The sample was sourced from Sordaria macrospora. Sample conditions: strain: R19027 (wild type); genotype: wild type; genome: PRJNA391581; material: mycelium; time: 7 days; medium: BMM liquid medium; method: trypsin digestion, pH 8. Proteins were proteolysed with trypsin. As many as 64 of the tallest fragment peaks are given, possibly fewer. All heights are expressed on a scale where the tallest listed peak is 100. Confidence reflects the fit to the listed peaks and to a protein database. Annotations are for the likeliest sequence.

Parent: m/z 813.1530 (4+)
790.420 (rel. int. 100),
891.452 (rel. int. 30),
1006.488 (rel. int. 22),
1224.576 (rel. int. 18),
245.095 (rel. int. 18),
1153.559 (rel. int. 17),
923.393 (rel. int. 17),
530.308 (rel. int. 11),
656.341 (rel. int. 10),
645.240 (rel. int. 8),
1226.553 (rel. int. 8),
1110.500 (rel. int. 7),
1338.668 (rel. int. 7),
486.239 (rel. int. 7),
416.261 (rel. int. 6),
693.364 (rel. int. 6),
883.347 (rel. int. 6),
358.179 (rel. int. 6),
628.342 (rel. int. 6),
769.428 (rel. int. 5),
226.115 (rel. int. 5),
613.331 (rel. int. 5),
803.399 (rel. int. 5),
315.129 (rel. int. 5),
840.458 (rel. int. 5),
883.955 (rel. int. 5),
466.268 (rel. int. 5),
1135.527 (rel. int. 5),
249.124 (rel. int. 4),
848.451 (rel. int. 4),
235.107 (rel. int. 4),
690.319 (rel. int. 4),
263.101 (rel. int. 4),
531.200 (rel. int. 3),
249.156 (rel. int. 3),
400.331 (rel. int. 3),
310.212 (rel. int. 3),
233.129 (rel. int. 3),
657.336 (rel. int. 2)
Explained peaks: 416.261 is y4+, 530.308 is y5+ +N, 693.364 is y6+ +Y, 790.420 is y7+ +P, 891.452 is y8+ +T, 1006.488 is y9+ +D, 1153.559 is y10+ +F, 1224.576 is y11+ +A, 315.129 is b3+ +NAE, 531.200 is b5+ +SE, 645.240 is b6+ +N, 1110.500 is b11+, 883.347 is b9-NH3+, 235.107 is FD-CO internal, 245.095 is PM[Oxidation] internal, 263.101 is FD internal, 358.179 is PM[Oxidation]I internal, 486.239 is PM[Oxidation]IQ internal, 613.331 is PTGPIF internal, 656.341 is PM[Oxidation]IQGI internal
Proposed peptides: {"NAESENPTGPIFPM[Oxidation]IQGILAFDTPYNGLAR": "90%"}
Formula: C145H221N37O46S
Precursor mass error: +0.5 ppm
Explained intensity: 75%
Bond coverage: 12 of 29
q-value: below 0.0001
Source protein: DUF676 domain-containing protein (SMACR_07853, A0A8S8ZFI6)
Protein's organism: Sordaria macrospora
Measured neutral mass: 3248.583 Da